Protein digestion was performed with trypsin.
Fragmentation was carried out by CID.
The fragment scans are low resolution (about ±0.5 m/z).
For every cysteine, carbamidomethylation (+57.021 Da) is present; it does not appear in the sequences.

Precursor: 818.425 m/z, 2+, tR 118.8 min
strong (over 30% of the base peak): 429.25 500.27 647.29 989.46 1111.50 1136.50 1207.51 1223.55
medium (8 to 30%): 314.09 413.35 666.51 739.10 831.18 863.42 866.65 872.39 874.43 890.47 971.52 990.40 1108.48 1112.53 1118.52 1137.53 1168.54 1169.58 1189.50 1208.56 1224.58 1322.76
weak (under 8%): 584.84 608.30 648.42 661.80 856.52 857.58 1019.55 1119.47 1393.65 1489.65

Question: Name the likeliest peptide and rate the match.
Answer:
1. LEAVSFDQVFAPGQK | 0.99

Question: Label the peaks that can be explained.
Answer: 314.09 b3, 413.35 b4, 429.25 y4, 500.27 y5 or b5, 647.29 y6 or b6, 661.80 y12++, 856.52 y8-H2O, 872.39 b8-H2O, 874.43 y8, 890.47 b8, 971.52 b9-H2O or y9-H2O, 989.46 y9, 990.40 y9 iso1, 1108.48 a10, 1118.52 b10-H2O or y10-H2O, 1136.50 y10, 1137.53 y10 iso1, 1189.50 b11-H2O, 1207.51 b11, 1208.56 b11 iso1, 1223.55 y11, 1224.58 y11 iso1, 1322.76 y12, 1393.65 y13, 1489.65 b14

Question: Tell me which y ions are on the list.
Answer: y4, y8, y9, y10, y11, y12 and y13.